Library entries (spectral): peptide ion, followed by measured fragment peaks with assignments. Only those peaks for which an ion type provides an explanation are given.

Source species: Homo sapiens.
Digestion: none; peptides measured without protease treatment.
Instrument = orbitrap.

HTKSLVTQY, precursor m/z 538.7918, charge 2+
[
84.05 / 22 immonium Q-NH3
84.08 / 88 immonium K-NH3
86.10 / 32 immonium L/I
101.07 / 18 immonium Q
110.07 / 100 immonium H
136.08 / 45 immonium Y
182.08 / 33 y1
239.12 / 23 b2
292.13 / 38 y2-H2O
293.11 / 42 y2-NH3
310.14 / 14 y2
394.16 / 16 y3-NH3
567.32 / 14 b5
648.38 / 14 b6-H2O
666.39 / 34 b6
]
Confidence in the match: almost certain, 99%

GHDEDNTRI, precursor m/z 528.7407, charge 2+
[
86.10 / 4 immonium L/I
110.07 / 19 immonium H
167.09 / 41 a2
195.09 / 100 b2
292.10 / 6 b3-H2O
310.12 / 15 b3
503.29 / 14 y4
618.32 / 5 y5
747.36 / 24 y6
862.40 / 90 y7
]
Confidence in the match: almost certain, 99%

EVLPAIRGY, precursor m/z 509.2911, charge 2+
[
72.08 / 4 immonium V
86.10 / 43 immonium L/I
102.06 / 1 a1
136.08 / 1 immonium Y
141.10 / 2 int. PA-CO
169.10 / 4 int. PA
201.12 / 31 a2
211.11 / 8 b2-H2O
211.14 / 1 int. LP
229.12 / 33 b2
282.18 / 1 int. LPA
324.19 / 1 b3-H2O
378.18 / 1 y3-NH3
438.28 / 3 int. PAIR
579.33 / 15 y5
659.35 / 2 y6-NH3
676.38 / 100 y6
789.46 / 15 y7
]
Confidence in the match: almost certain, 99%

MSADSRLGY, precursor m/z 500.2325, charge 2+
[
86.10 / 64 immonium L/I
104.05 / 100 immonium M
136.08 / 60 immonium Y
182.08 / 33 y1
191.09 / 39 a2
201.07 / 6 b2-H2O
219.08 / 19 b2
239.10 / 14 y2
595.32 / 41 y5
710.35 / 21 y6
781.38 / 47 y7
868.41 / 64 y8
]
Confidence in the match: almost certain, 99%

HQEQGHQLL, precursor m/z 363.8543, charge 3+
[
84.04 / 21 immonium E-H2O
86.10 / 100 immonium L/I
101.07 / 27 immonium Q
102.06 / 3 immonium E
110.07 / 40 immonium H
132.10 / 21 y1
195.09 / 3 int. GH
248.12 / 1 b2-H2O
249.10 / 3 b2-NH3
266.13 / 10 b2
323.15 / 3 int. QGH
377.16 / 2 b3-H2O
395.17 / 3 b3
414.68 / 3 b7-NH3^2
580.25 / 9 b5
689.31 / 15 a6
717.31 / 27 b6
817.37 / 5 a7
845.36 / 19 b7
]
Confidence in the match: almost certain, 99%